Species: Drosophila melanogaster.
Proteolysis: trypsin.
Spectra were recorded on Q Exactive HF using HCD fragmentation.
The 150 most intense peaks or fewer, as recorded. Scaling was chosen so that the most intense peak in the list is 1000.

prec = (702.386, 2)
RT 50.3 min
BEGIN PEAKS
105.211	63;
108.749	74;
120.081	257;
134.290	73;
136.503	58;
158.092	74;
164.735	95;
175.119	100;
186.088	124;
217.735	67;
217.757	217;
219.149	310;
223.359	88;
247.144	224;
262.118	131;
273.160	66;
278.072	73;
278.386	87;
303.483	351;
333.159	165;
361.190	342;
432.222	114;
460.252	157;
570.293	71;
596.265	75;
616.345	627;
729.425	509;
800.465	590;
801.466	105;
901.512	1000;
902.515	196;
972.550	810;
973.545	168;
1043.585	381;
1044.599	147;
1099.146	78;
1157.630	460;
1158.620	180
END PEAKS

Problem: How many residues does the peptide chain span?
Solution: Number of residues: 14.

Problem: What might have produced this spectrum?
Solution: VFNAATALGVGVER
Confidence: very strong

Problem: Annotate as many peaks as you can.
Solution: 901.512 is y9, 972.550 is y10, 616.345 is y6, 800.465 is y8, 729.425 is y7, 1157.630 is y12, 1043.585 is y11, 361.190 is b3, 219.149 is a2, 120.081 is immonium F, 247.144 is b2, 902.515 is y9+i, 973.545 is y10+i, 333.159 is internal FNA, 460.252 is y4, 262.118 is internal FN, 186.088 is internal NA, 432.222 is b4, 801.466 is y8+i, 175.119 is y1, 158.092 is y1-17

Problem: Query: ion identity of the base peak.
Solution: Peak at m/z 901.512, assigned y9: the last 9 residues (TALGVGVER), charge 1+.

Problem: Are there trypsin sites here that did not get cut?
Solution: Zero missed sites.